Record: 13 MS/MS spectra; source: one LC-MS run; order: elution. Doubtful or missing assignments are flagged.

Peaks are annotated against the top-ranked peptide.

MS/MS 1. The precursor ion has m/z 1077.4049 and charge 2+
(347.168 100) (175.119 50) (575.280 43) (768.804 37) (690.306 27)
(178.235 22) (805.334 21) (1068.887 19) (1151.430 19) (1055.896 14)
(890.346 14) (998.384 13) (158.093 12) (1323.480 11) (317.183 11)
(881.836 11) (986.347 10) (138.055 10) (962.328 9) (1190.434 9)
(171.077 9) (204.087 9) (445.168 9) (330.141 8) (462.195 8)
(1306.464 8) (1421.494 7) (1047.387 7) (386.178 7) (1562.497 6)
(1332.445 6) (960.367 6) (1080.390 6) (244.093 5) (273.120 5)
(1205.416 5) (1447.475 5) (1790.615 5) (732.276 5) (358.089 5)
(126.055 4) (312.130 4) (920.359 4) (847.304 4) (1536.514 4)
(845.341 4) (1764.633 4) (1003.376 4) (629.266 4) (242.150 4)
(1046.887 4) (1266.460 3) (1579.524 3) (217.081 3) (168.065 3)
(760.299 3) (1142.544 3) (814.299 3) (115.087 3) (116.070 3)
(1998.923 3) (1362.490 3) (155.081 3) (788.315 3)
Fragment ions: 175.119: y1 +R, 347.168: y3 +GD, 462.195: y4 +D, 575.280: y5 +I, 690.306: y6 +D, 805.334: y7 +D, 920.359: y8 +D, 1080.390: y9 +C[Carbamidomethyl], 1151.430: y10 +A, 1266.460: y11 +D, 1323.480: y12 +G, 768.804: y14²⁺ +GR, 890.346: y16²⁺ +QD, 998.384: y18²⁺ +TD, 1003.376: b9, 1579.524: b14, 158.093: y1-NH3, 273.120: y2-NH3, 330.141: y3-NH3, 445.168: y4-NH3, 881.836: y16-NH3²⁺, 814.299: b7-NH3, 986.347: b9-NH3, 1332.445: b12-NH3, 1447.475: b13-NH3, 1562.497: b14-NH3, 1790.615: b16-NH3, 1068.887: precursor-NH3²⁺, 217.081: internal TD, 244.093: internal DQ, 386.178: internal DGRG
Candidate peptides:
1. [Carbamyl]-DTDQDGRGDAC[Carbamidomethyl]DDDIDGDR | fairly high, 90%
PTMs: carbamylation on the N-terminus and carbamidomethylation on C11
Explained intensity: 71%
Backbone bonds with an ion: 14 of 18
Order not fixed by the main ion series: T2-D3, Q4-D5, G6-R7, G17-D18

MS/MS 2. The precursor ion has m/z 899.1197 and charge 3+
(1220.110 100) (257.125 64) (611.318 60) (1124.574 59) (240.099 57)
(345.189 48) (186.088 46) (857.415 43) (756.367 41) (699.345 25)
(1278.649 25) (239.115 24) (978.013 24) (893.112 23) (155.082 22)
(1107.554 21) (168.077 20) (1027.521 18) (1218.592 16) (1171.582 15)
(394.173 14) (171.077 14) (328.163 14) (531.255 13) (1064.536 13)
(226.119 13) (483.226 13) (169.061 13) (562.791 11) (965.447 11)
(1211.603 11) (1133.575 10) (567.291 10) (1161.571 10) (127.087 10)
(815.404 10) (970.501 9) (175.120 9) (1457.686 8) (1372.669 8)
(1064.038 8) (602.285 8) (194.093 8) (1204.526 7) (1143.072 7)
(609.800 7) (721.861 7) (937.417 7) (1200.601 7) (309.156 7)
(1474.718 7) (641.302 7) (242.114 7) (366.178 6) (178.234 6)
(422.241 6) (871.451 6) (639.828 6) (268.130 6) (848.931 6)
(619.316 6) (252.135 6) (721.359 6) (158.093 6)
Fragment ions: 175.120: y1 +R, 345.189: y3 +P[Oxidation]G, 531.255: y5 +GE, 699.345: y7 +PA, 756.367: y8 +G, 857.415: y9 +T, 970.501: y10 +L, 1027.521: y11 +G, 1124.574: y12 +P, 562.791: y12²⁺, 611.318: y13²⁺ +P, 1278.649: y14 +G, 639.828: y14²⁺, 871.451: y19²⁺, 978.013: y21²⁺ +RG, 1064.038: y23²⁺ +GD, 1107.554: y24²⁺ +S, 1143.072: y25²⁺ +A, 1171.582: y26²⁺ +G, 1220.110: y27²⁺ +P, 186.088: b2 +QG, 257.125: b3 +A, 1474.718: b17, 328.163: y3-NH3, 1211.603: y27-NH3²⁺, 168.077: b2-H2O, 169.061: b2-NH3, 239.115: b3-H2O, 240.099: b3-NH3, 394.173: b5-NH3, 937.417: b11-NH3, 1457.686: b17-NH3, 158.093: a2, 893.112: precursor-H2O³⁺, 127.087: internal PG-CO, 155.082: internal PG, 171.077: internal P[Oxidation]G, 226.119: internal GAP, 252.135: internal GPP, 268.130: internal GPP[Oxidation], 309.156: internal GPPG, 1064.536: y23²⁺ isotope
Candidate peptides:
1. QGAPGASGDRGPP[Oxidation]GPVGPPGLTGPAGEP[Oxidation]GR | very low, 35%

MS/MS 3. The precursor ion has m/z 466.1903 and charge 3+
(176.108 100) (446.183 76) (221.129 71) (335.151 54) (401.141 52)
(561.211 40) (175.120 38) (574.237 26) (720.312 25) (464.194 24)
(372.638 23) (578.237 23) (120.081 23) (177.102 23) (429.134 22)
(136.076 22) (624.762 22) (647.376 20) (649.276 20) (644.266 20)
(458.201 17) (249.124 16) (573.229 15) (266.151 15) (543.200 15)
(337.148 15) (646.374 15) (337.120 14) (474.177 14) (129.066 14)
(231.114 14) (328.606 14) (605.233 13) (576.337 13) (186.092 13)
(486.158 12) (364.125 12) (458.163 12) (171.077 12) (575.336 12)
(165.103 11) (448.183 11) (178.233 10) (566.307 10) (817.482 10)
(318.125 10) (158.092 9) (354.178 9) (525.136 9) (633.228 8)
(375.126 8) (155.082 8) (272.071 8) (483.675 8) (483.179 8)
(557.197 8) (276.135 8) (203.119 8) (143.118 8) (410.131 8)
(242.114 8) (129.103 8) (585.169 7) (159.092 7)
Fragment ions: 175.120: y1 +R, 335.151: y2 +C[Carbamidomethyl], 464.194: y3 +E, 578.237: y4 +N, 649.276: y5 +A, 720.312: y6 +A, 249.124: b2 +FT, 158.092: y1-NH3, 318.125: y2-NH3, 446.183: y3-H2O, 561.211: y4-NH3, 231.114: b2-H2O, 221.129: a2, 429.134: internal FQE[Cation:Al], 120.081: immonium F
Candidate peptides:
1. FTFQEAANEC[Carbamidomethyl]R with an aluminium ion in place of three protons (+23.958 Da); the site is not settled | fairly high, 90%

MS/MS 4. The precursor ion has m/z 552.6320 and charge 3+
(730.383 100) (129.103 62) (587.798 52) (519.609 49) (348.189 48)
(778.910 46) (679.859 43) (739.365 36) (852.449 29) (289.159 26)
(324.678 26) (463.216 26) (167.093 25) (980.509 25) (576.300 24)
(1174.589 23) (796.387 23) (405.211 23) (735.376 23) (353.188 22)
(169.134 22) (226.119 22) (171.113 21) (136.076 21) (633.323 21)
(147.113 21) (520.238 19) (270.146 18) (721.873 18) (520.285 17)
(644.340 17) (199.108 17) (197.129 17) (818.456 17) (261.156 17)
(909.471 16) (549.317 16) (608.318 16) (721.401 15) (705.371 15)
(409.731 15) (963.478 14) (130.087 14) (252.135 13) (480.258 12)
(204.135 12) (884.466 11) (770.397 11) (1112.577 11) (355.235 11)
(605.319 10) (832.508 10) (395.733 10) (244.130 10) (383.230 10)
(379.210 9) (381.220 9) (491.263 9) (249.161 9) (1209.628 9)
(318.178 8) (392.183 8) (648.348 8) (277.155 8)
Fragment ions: 147.113: y1 +K, 261.156: y2 +N, 348.189: y3 +S, 463.216: y4 +D, 576.300: y5 +L, 739.365: y6 +Y, 852.449: y7 +L, 980.509: y8 +Q, 1174.589: y9 +H[Carbamidomethyl], 587.798: y9²⁺, 644.340: y10²⁺ +I, 679.859: y11²⁺ +A, 730.383: y12²⁺ +T, 778.910: y13²⁺ +P, 519.609: y13³⁺, 197.129: b2 +VP, 129.103: y1-H2O, 130.087: y1-NH3, 244.130: y2-NH3, 963.478: y8-NH3, 721.873: y12-NH3²⁺, 770.397: y13-NH3²⁺, 169.134: a2, 171.113: internal PT-CO, 199.108: internal PT, 249.161: internal LY-CO, 252.135: internal PTA-H2O, 270.146: internal PTA, 277.155: internal LY, 379.210: internal AIH[Carbamidomethyl], 383.230: internal PTAI, 392.183: internal YLD, 480.258: internal TAIH[Carbamidomethyl], 549.317: internal IH[Carbamidomethyl]QL, 705.371: internal PTAIH[Carbamidomethyl]Q, 136.076: immonium Y
Candidate peptides:
1. VPTAIH[Carbamidomethyl]QLYLDSNK | medium, 75%

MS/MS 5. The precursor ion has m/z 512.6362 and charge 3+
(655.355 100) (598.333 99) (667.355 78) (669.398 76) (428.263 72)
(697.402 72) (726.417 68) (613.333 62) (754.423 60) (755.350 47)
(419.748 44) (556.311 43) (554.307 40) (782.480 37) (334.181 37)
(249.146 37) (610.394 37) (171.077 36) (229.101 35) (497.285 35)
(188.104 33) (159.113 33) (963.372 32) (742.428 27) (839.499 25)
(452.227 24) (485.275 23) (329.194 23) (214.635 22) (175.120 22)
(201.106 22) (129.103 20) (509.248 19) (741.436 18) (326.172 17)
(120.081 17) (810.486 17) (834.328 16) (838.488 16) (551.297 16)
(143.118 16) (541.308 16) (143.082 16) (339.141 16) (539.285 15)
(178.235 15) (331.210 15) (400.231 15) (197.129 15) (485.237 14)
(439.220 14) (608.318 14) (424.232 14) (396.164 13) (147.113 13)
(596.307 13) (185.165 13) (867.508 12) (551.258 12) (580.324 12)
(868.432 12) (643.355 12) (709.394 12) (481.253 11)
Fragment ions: 147.113: y1 +K, 541.308: y5, 598.333: y6 +G, 697.402: y7 +V, 810.486: y8 +L, 485.275: b4, 613.333: b5 +Q, 726.417: b6 +L, 839.499: b7 +L, 129.103: y1-H2O, 580.324: y6-H2O, 596.307: b5-NH3, 709.394: b6-NH3, 339.141: internal GGSH, 485.237: internal GLE[Carbamidomethyl]Q
Candidate peptides:
1. KGLE[Carbamidomethyl]QLLVGGSHLK | very low, 25%
2. KGLEQLLVGGSH[Carbamidomethyl]LK | very low, 20%
3. [Carbamidomethyl]-KGLEQLLVGGSHLK | very low, 20%
The peaks do not settle the modification site.

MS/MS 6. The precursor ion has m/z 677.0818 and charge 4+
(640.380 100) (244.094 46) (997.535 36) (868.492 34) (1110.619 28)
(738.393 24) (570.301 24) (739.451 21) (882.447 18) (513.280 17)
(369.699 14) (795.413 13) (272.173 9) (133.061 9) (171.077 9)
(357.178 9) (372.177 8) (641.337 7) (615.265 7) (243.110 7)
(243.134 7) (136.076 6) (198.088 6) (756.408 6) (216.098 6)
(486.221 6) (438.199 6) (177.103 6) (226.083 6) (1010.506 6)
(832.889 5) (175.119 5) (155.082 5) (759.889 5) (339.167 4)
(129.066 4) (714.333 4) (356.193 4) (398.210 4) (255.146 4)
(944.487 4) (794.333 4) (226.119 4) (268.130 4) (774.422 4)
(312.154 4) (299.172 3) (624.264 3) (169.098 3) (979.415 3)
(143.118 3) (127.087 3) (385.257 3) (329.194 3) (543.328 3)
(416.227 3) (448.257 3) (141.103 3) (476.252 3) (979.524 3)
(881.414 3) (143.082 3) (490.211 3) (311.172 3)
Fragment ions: 175.119: y1 +R, 272.173: y2 +P, 329.194: y3 +G, 416.227: y4 +S, 513.280: y5 +P, 570.301: y6 +G, 641.337: y7 +A, 738.393: y8 +P, 369.699: y8²⁺, 795.413: y9 +G, 398.210: y9²⁺, 882.447: y10 +S, 1010.506: y12 +GA, 832.889: y19²⁺, 881.414: y20²⁺ +P, 476.252: b5, 774.422: b8 +QGL, 944.487: b10 +P[Oxidation]G, 255.146: y2-NH3, 756.408: b8-H2O, 177.103: a2, 448.257: a5, 198.088: internal GAS-H2O, 216.098: internal GAS, 226.119: internal GPA, 268.130: internal P[Oxidation]GP, 299.172: internal GLQ, 339.167: internal PSGP, 356.193: internal GLQG, 438.199: internal P[Oxidation]GPP[Oxidation]G
Candidate peptides:
1. GFTGLQGLP[Oxidation]GPP[Oxidation]GPSGDQGASGPAGPSGPR | medium, 70%

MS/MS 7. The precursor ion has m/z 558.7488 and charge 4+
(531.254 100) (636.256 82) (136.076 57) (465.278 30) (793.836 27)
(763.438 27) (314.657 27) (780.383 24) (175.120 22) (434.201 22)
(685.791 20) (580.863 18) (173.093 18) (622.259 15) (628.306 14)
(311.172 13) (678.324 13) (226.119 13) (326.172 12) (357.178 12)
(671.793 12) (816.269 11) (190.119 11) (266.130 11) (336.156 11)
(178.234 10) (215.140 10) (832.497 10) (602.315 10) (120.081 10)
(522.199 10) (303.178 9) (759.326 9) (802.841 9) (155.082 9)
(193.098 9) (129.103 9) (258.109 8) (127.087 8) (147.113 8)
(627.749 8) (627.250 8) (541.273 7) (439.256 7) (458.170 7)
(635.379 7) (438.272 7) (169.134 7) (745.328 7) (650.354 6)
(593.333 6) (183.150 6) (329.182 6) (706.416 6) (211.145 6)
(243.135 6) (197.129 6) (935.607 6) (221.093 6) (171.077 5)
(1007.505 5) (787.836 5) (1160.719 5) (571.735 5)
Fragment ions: 175.120: y1 +R, 434.201: y4 +GSD, 531.254: y5 +P, 266.130: y5²⁺, 628.306: y6 +P, 314.657: y6²⁺, 221.093: b2 +YG, 458.170: b8²⁺, 522.199: b9²⁺ +Q, 571.735: b10²⁺ +V, 636.256: b11²⁺ +E, 685.791: b12²⁺ +V, 759.326: b13²⁺ +F, 802.841: b14²⁺ +S, 627.250: b11-H2O²⁺, 627.749: b11-NH3²⁺, 793.836: b14-H2O²⁺, 193.098: a2, 127.087: internal PG-CO, 155.082: internal PG, 357.178: internal QVE, 120.081: immonium F, 136.076: immonium Y
Candidate peptides:
1. YGGLHFSDQVEVFSPPGSDR plus a calcium ion in place of two protons (+37.947 Da), site not determined | fairly high, 90%

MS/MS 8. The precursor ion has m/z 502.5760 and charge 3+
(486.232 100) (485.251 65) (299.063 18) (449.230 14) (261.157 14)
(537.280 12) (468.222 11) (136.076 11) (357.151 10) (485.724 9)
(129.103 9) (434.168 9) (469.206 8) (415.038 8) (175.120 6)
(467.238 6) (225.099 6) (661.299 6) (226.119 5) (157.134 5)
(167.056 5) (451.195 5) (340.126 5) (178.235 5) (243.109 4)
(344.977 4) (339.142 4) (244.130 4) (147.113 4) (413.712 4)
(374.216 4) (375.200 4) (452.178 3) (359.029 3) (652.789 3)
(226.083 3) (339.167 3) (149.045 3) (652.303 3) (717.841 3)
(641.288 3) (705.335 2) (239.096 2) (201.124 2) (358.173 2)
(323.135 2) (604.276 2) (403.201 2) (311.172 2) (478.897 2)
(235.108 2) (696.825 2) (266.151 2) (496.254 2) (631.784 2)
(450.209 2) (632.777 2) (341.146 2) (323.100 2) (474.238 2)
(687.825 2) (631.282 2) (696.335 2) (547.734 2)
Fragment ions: 175.120: y1 +R, 374.216: y3 +AQ, 537.280: y4 +Y, 547.734: y9²⁺, 604.276: y10²⁺ +L, 661.299: y11²⁺ +N, 717.841: y12²⁺ +L, 478.897: y12³⁺, 652.789: y11-NH3²⁺, 157.134: a2, 136.076: immonium Y
Candidate peptides:
1. ALNLGYALDYAQR + a calcium ion in place of two protons (+37.947 Da) (site open) | low, 40%

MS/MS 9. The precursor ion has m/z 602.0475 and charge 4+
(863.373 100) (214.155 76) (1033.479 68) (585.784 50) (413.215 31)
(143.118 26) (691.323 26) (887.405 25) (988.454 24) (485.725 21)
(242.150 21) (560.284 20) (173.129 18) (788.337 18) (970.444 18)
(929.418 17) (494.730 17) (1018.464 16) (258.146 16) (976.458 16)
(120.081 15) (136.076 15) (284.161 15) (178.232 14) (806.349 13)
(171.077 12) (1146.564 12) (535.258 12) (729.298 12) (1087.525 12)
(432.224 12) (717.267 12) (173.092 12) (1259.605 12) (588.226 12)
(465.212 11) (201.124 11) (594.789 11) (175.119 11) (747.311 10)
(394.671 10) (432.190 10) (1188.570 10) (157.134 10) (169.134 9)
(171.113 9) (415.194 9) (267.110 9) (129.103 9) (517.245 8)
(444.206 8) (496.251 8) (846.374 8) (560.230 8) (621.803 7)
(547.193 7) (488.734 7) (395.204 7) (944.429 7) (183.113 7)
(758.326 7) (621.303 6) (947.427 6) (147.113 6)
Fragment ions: 147.113: y1 +K, 413.215: y3 +HE, 560.284: y4 +F, 691.323: y5 +M, 806.349: y6 +D, 863.373: y7 +G, 432.190: y7²⁺, 976.458: y8 +I, 488.734: y8²⁺, 1033.479: y9 +G, 517.245: y9²⁺, 1146.564: y10 +I, 242.150: b2 +[Carbamidomethyl]-AL, 788.337: b6, 394.671: b6²⁺, 887.405: b7 +V, 444.206: b7²⁺, 988.454: b8 +T, 494.730: b8²⁺, 1087.525: b9 +V, 1188.570: b10 +T, 594.789: b10²⁺, 1259.605: b11 +A, 129.103: y1-H2O, 258.146: y2-H2O, 395.204: y3-H2O, 970.444: b8-H2O, 485.725: b8-H2O²⁺, 535.258: b9-H2O²⁺, 585.784: b10-H2O²⁺, 621.303: b11-H2O²⁺, 214.155: a2, 143.118: internal IG-CO, 171.113: internal IG, 173.092: internal TA, 173.129: internal VT-CO, 183.113: internal VT-H2O, 201.124: internal VT, 267.110: internal HE, 547.193: internal C[Carbamidomethyl]DRD, 120.081: immonium F, 621.803: b11-H2O²⁺ isotope
Candidate peptides:
1. [Carbamidomethyl]-ALC[Carbamidomethyl]DRDVTVTAIGIGDMFHEK | low, 60%

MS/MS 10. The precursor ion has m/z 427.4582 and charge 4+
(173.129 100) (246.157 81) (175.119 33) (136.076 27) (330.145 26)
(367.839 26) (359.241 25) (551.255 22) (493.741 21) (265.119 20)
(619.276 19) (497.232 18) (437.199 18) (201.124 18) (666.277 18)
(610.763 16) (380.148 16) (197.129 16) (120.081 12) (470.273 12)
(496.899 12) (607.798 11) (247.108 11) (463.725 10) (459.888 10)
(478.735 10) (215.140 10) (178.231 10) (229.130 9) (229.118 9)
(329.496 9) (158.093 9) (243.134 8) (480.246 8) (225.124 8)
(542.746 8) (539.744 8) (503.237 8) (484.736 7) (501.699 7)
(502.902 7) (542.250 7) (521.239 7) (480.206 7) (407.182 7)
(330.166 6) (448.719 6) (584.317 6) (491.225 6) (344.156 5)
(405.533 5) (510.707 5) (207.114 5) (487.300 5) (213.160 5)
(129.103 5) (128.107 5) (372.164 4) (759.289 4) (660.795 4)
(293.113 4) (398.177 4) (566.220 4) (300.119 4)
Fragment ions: 175.119: y1 +R, 246.157: y2 +A, 359.241: y3 +I, 487.300: y4 +Q, 551.255: y9²⁺, 607.798: y10²⁺ +L, 201.124: b2 +SL, 330.166: b3 +E, 759.289: b6 +YLD[Cation:Ca], 158.093: y1-NH3, 229.130: y2-NH3, 470.273: y4-NH3, 584.317: y5-NH3, 542.250: y9-H2O²⁺, 542.746: y9-NH3²⁺, 173.129: a2, 215.140: internal LE-CO, 225.124: internal LE-H2O, 243.134: internal LE, 265.119: internal EY-CO, 293.113: internal EY, 380.148: internal LD[Cation:Ca]L, 120.081: immonium F, 136.076: immonium Y
Candidate peptides:
1. SLEYLDLSFNQIAR and a calcium ion in place of two protons (+37.947 Da), position not fixed by the fragments | fairly high, 90%

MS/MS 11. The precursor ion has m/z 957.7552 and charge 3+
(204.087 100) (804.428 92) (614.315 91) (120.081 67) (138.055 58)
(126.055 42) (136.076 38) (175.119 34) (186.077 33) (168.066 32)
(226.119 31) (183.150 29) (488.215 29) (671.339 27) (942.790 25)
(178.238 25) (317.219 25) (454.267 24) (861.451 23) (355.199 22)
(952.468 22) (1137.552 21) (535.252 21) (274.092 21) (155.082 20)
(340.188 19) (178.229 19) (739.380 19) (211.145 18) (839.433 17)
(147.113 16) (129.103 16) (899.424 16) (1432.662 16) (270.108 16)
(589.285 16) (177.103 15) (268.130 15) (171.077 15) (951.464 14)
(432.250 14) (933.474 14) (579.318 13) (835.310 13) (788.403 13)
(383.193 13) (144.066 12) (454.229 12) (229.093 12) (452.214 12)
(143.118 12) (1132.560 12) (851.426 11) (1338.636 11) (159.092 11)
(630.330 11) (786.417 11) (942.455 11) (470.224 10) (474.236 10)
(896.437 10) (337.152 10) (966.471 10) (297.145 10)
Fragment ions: 147.113: y1 +K, 317.219: y3 +GL, 432.250: y4 +D, 579.318: y5 +F, 804.428: y8 +PGA, 933.474: y9 +E, 1137.552: y11 +GF, 1338.636: y13 +NS, 896.437: y17²⁺, 835.310: b6, 129.103: y1-H2O, 786.417: y8-H2O, 226.119: internal PGA, 229.093: internal GGN, 340.188: internal PLE, 454.229: internal NPLE, 488.215: internal PGAFD, 120.081: immonium F
Candidate peptides:
1. [Carbamidomethyl]-NM[Oxidation]NC[Carbamidomethyl]IEMGGNPLENSGFEPGAFDGLK | very low, 20%
2. NM[Oxidation]NC[Carbamidomethyl]IE[Carbamidomethyl]MGGNPLENSGFEPGAFDGLK | very low, 10%
The peaks do not settle the modification site.

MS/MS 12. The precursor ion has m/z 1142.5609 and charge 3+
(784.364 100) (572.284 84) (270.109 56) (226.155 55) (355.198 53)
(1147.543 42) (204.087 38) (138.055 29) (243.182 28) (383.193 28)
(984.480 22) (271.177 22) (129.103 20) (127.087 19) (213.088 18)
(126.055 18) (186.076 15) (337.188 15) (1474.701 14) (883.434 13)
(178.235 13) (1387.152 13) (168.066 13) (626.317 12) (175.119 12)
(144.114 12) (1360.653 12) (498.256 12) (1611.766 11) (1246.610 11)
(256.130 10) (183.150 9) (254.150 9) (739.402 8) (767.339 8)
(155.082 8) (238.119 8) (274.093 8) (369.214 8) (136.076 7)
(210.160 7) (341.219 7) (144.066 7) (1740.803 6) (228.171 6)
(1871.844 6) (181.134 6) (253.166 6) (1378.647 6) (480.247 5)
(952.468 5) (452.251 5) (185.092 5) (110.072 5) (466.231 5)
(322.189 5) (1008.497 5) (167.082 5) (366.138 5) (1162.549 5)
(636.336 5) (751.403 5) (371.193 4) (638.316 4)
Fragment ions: 175.119: y1 +R, 322.189: y2 +F, 572.284: y4 +SY, 784.364: y6 +PD, 883.434: y7 +V, 984.480: y8 +T, 1147.543: y9 +Y, 1246.610: y10 +V, 1360.653: y11 +N, 1474.701: y12 +N, 1611.766: y13 +H, 1740.803: y14 +E, 1871.844: y15 +M, 1387.152: y23²⁺, 271.177: b2 +[Carbamyl]-KV, 767.339: y6-NH3, 1378.647: y23-NH3²⁺, 253.166: b2-H2O, 254.150: b2-NH3, 127.087: b2-H2O²⁺, 466.231: b4-NH3, 636.336: b6-NH3, 144.114: a1, 243.182: a2, 167.082: internal PS-H2O, 185.092: internal PS, 213.088: internal PD, 238.119: internal PSA-H2O, 256.130: internal PSA, 270.109: internal PDG, 355.198: internal GLPS, 369.214: internal LPSA, 371.193: internal LEQ, 383.193: internal PDGL, 480.247: internal PDGLP, 498.256: internal PSALE, 626.317: internal PSALEQ, 110.072: immonium H, 136.076: immonium Y
Candidate peptides:
1. [Carbamyl]-KVPDGLPSALEQLYMEHNNVYTVPDSYFR | fairly high, 85%
PTMs: carbamylation on the N-terminus
Explained intensity: 69%
Backbone bonds with an ion: 15 of 28
Order not fixed by the main ion series: K1-V2, P3-L6, P7-Y14, P24-D25, S26-Y27

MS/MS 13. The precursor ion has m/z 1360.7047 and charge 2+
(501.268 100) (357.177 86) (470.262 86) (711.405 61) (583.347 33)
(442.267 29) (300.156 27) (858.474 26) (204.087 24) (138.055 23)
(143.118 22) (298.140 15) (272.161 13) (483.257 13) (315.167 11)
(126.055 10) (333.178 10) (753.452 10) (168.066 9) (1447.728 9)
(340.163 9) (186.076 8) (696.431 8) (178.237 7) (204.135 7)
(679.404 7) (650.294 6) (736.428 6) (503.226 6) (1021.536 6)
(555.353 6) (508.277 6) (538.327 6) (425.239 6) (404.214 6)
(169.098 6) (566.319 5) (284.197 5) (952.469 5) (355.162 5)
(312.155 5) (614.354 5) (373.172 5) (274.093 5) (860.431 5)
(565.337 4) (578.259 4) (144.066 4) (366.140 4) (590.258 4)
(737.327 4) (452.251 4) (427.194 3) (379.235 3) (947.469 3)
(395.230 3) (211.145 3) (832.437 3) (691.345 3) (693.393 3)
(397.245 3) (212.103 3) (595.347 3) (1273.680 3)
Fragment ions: 204.135: y2 +GK, 333.178: y3 +E, 404.214: y4 +A, 501.268: y5 +P, 614.354: y6 +L, 711.405: y7 +P, 858.474: y8 +F, 1021.536: y9 +Y, 1447.728: y13, 300.156: b2 +[Carbamidomethyl]-LE, 357.177: b3 +G, 470.262: b4 +L, 583.347: b5 +L, 696.431: b6 +L, 753.452: b7 +G, 1273.680: b12, 315.167: y3-H2O, 483.257: y5-H2O, 693.393: y7-H2O, 452.251: b4-H2O, 565.337: b5-H2O, 143.118: a1, 272.161: a2, 442.267: a4, 555.353: a5, 169.098: internal PA, 211.145: internal PL, 212.103: internal PN, 284.197: internal GLL, 298.140: internal PAE, 340.163: internal PNQ, 355.162: internal PAEG, 379.235: internal PLPA, 427.194: internal SPNQ, 503.226: internal PNQY, 508.277: internal PLPAE, 650.294: internal PNQYF
Candidate peptides:
1. [Carbamidomethyl]-LEGLLLGYGSNVSPNQYFPLPAEGK | medium, 70%
2. LE[Carbamidomethyl]GLLLGYGSNVSPNQYFPLPAEGK | very low, 5%
The peaks do not settle the modification site.

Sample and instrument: The specimen is from Homo sapiens. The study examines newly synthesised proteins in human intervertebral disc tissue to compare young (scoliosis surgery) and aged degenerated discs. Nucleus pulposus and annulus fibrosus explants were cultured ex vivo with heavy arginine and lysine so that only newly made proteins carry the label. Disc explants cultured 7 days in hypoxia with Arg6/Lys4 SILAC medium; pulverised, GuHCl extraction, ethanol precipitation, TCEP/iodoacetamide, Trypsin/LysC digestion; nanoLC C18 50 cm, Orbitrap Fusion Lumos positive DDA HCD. Conditions of this sample: material: annulus fibrosus; clinical group: adolescent idiopathic scoliosis (young, non-degenerated); treatment: ex vivo explant culture with heavy arginine and lysine in hypoxia (1% oxygen); time: 7 days; medium: arginine- and lysine-free alpha-MEM with 10% dialysed FBS, Arg6 and Lys4. Protease used: trypsin. Mass spectrometer Orbitrap Fusion Lumos, fragmentation HCD.